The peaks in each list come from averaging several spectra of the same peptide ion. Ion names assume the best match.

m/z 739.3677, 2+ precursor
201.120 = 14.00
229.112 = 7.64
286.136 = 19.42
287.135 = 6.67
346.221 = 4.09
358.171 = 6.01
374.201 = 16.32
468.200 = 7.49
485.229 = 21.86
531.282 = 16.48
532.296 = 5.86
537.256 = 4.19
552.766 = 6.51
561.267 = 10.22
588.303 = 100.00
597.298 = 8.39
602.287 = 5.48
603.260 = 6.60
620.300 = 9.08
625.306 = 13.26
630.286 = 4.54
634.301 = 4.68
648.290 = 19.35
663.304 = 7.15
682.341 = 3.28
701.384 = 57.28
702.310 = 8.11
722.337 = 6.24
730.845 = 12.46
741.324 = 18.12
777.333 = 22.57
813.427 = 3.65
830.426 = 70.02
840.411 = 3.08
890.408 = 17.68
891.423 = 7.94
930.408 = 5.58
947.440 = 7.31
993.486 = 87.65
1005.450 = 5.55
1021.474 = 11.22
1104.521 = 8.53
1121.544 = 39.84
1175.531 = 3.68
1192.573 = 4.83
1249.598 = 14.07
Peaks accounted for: 201.120 is a2, 229.112 is b2, 286.136 is b3, 287.135 is b3 isotope, 468.200 is b5-NH3, 485.229 is b5, 531.282 is y5, 552.766 is y10-NH3 2+, 588.303 is y6, 620.300 is a6, 625.306 is y12 2+, 630.286 is b6-H2O, 648.290 is b6, 701.384 is y7, 730.845 is precursor-NH3 2+, 777.333 is b7, 830.426 is y8, 890.408 is b8, 891.423 is b8 isotope, 930.408 is b9-NH3, 947.440 is b9, 993.486 is y9, 1104.521 is y10-NH3, 1121.544 is y10, 1192.573 is y11, 1249.598 is y12
Sequences that fit:
1. DLGAQYELGGELGR	firm, 99%
Intensity explained: 81%
Bond coverage: 8 of 13

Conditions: Sample organism: Zea mays. Acquired with CID fragmentation.